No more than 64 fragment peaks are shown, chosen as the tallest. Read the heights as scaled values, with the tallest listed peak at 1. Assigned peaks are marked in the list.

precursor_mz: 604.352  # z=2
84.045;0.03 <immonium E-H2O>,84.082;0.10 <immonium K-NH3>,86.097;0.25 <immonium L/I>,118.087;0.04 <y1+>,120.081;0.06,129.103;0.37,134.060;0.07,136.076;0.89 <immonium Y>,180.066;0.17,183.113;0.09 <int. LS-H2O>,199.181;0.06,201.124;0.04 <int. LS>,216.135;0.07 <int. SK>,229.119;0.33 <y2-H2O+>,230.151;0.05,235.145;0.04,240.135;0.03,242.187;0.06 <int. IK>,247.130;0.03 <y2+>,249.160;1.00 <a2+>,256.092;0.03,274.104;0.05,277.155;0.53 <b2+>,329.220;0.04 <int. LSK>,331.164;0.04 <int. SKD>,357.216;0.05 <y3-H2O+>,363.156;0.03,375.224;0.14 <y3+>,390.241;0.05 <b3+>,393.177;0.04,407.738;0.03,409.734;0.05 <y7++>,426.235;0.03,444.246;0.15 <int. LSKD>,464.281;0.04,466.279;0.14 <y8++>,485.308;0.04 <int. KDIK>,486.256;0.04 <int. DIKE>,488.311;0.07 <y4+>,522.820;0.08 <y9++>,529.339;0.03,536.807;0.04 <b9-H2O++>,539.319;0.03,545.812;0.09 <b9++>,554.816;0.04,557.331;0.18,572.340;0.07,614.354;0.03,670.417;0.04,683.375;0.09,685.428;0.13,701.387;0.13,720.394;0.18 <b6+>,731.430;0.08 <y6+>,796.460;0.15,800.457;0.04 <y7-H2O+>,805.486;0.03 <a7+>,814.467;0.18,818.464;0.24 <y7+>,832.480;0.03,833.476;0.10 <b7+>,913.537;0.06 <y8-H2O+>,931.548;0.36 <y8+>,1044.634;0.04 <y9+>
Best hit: YLLSKDIKEV
Match probability: 99%
Mods: none
Formula: C56H94N12O17
Monoisotopic mass: 1206.6860 Da
Bond coverage: 8 of 9
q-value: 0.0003
Neutral mass: 1206.689 Da
Stretches of unproven order: K5-D6

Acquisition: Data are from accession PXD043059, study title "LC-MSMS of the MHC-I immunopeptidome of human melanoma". Taxon: Homo sapiens. Experimental condition: extract: MHC class I immunoprecipitated peptides. Digestion: none; peptides measured without protease treatment. Instrument of acquisition: orbitrap.